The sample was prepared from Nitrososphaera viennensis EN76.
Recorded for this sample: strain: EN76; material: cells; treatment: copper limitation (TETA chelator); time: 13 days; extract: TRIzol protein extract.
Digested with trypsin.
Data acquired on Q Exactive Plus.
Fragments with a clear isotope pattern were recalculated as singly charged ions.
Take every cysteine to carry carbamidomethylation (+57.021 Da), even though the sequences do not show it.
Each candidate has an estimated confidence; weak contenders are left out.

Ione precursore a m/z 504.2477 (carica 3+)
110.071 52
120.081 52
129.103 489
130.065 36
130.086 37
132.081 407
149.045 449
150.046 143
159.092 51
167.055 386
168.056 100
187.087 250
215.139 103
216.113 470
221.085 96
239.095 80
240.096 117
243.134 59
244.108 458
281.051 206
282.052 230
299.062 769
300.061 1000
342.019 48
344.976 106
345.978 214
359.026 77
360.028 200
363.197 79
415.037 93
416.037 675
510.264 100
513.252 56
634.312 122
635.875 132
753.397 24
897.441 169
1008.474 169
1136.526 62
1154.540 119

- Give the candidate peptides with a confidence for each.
    GWLEQGSDKFSTR 99%

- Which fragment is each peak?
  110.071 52 ?
120.081 52 imm(F)
129.103 489 ?
130.065 36 ?
130.086 37 ?
132.081 407 ?
149.045 449 ?
150.046 143 ?
159.092 51 imm(W)
167.055 386 ?
168.056 100 ?
187.087 250 ?
215.139 103 ?
216.113 470 a2
221.085 96 ?
239.095 80 ?
240.096 117 ?
243.134 59 ?
244.108 458 b2
281.051 206 ?
282.052 230 ?
299.062 769 ?
300.061 1000 ?
342.019 48 ?
344.976 106 ?
345.978 214 ?
359.026 77 ?
360.028 200 ?
363.197 79 y3
415.037 93 ?
416.037 675 ?
510.264 100 y4
513.252 56 y9(2+)
634.312 122 y11(2+)
635.875 132 ?
753.397 24 y6
897.441 169 y8
1008.474 169 y9-NH3
1136.526 62 y10-H2O
1154.540 119 y10